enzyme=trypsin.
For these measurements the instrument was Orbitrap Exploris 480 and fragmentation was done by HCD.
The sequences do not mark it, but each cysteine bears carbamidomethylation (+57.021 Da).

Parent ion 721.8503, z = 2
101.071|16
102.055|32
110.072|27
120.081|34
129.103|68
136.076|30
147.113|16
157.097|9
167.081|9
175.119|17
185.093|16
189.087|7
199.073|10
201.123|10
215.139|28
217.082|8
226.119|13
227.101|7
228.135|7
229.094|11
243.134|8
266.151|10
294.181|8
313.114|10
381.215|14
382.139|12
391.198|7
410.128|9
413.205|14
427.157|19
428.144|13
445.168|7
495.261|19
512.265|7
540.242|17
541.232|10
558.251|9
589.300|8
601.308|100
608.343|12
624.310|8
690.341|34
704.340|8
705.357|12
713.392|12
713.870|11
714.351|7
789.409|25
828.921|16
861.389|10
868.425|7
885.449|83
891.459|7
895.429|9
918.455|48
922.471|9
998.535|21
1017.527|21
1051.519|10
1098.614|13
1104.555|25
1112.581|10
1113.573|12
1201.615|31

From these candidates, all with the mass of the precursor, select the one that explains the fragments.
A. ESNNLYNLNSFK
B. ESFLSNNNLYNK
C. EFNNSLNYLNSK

Answer: A, ESNNLYNLNSFK. The b and y ions that match come to 11 for A, 2 for B and 1 for C.

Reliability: near certain, 99%
Marked peaks:
* 102.06 = a1
* 120.08 = immonium F
* 129.10 = y1-H2O
* 136.08 = immonium Y
* 147.11 = y1
* 189.09 = a2
* 199.07 = b2-H2O
* 217.08 = b2
* 294.18 = y2
* 313.11 = b3-H2O
* 381.22 = y3
* 391.20 = int NLY
* 427.16 = b4-H2O
* 428.14 = b4-NH3
* 445.17 = b4
* 495.26 = y4
* 540.24 = b5-H2O
* 541.23 = b5-NH3
* 558.25 = b5
* 608.34 = y5
* 705.36 = y6-NH3
* 868.43 = y7-NH3
* 885.45 = y7
* 998.54 = y8
* 1112.58 = y9
Likely also present: ELPSVEVTEEGVR (2+), giving y1 175.12, b2 243.13, y5 589.30, y6 690.34, y7 789.41, y8 918.46, y9 1017.53, y10 1104.56, y11 1201.62